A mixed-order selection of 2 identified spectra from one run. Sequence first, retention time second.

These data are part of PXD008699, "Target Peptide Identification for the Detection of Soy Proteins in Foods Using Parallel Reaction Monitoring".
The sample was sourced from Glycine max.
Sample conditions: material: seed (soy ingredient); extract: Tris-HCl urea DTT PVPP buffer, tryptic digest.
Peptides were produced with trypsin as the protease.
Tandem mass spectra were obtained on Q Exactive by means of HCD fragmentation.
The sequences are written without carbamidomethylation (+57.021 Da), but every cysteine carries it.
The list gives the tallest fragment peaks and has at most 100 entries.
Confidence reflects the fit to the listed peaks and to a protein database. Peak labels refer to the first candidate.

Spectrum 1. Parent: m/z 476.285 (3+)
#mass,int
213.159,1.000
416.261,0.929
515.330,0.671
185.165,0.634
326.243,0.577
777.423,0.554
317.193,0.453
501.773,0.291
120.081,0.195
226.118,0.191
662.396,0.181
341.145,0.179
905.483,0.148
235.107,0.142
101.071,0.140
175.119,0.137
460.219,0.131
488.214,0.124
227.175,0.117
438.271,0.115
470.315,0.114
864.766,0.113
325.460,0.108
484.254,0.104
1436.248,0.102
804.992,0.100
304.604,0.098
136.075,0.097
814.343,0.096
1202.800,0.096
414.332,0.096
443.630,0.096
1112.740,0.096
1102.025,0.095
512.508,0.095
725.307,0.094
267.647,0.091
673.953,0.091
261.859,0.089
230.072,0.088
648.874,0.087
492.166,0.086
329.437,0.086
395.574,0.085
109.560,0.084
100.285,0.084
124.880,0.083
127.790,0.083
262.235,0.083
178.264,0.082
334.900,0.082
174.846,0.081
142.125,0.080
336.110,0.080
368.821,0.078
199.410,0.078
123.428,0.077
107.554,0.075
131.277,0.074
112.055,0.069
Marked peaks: {"175.119": "y1", "317.193": "y3", "416.261": "y4", "515.330": "y5", "662.396": "y6", "777.423": "y7", "905.483": "y8", "501.773": "y9^2+", "213.159": "b2", "326.243": "b3", "185.165": "a2", "226.118": "internal PQ", "227.175": "internal LI", "341.145": "internal PQN(deam)", "438.271": "internal IVPQ", "488.214": "internal PQN(deam)F", "101.071": "Imm-Q", "120.081": "Imm-F"}
Interpretation: VLIVPQN(deam)FVVAAR [0.99]
Eluted at 43.9 min

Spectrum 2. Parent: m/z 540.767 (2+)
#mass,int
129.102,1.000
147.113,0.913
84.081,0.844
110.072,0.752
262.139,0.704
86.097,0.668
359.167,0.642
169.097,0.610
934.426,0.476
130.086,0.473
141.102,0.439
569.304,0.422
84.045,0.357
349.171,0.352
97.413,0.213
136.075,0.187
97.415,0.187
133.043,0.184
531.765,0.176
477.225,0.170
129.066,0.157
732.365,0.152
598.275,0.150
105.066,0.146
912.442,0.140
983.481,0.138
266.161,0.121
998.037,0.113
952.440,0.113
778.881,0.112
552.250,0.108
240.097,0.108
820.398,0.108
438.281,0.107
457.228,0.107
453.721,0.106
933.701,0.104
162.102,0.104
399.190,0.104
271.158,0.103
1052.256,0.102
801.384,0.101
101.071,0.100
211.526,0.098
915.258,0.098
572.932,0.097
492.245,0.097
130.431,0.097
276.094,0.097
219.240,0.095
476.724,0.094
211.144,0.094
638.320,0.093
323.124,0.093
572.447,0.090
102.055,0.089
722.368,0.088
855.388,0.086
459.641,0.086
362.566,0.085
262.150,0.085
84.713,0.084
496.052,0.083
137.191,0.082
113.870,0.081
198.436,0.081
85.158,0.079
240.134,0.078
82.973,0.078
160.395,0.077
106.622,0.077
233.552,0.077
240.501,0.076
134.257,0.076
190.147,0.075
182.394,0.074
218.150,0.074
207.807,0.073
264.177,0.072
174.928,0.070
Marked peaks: {"147.113": "y1", "262.139": "y2", "349.171": "y3", "722.368": "y6", "359.167": "b3", "569.304": "b5", "732.365": "b6", "934.426": "b8", "129.102": "y1-H2O", "130.086": "y1-NH3", "801.384": "b7-H2O", "531.765": "precursor-H2O^2+", "84.081": "Imm-K-NH3", "86.097": "Imm-L/I", "136.075": "Imm-Y"}
Interpretation: SRDPIYSN(deam)K [0.98]
Eluted at 17.8 min